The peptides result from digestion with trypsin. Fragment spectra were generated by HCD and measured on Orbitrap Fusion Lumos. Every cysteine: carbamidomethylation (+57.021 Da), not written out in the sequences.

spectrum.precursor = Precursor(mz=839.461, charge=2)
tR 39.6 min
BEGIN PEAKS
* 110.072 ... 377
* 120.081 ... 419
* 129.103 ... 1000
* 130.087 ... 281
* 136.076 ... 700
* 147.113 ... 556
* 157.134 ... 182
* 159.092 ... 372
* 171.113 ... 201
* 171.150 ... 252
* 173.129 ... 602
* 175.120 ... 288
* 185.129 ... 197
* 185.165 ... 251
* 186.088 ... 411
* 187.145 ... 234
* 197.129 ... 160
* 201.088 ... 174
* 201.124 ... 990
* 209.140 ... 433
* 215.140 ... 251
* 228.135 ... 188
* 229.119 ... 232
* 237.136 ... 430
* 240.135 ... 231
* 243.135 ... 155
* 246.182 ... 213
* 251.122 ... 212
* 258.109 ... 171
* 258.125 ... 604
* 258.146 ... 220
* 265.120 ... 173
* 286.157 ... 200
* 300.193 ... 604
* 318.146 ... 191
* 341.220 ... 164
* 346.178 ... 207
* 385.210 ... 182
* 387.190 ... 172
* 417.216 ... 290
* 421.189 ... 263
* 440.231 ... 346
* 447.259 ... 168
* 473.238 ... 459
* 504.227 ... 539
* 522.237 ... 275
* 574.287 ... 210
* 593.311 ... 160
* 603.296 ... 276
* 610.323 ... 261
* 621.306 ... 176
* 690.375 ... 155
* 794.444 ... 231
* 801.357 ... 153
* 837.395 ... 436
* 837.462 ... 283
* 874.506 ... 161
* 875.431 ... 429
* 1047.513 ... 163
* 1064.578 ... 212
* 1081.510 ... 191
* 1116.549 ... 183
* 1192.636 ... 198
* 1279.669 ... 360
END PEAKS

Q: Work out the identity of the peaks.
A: 147.113 is y1+ | 447.259 is y4+ | 610.323 is y5+ | 794.444 is y7+ | 1064.578 is y10+ | 1192.636 is y12+ | 1279.669 is y13+ | 201.124 is b2+ | 300.193 is b3+ | 129.103 is y1-H2O+ | 130.087 is y1-NH3+ | 258.146 is y2-NH3+ | 173.129 is a2+ | 186.088 is internal GAG | 136.076 is imm(Y)

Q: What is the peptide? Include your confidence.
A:
#1 TVVVSGAGNVAIYATQK [0.99]

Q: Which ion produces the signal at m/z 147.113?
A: m/z 147.113 is identified as y1+, representing the last residue (K), charge 1+.

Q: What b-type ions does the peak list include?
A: b2 and b3.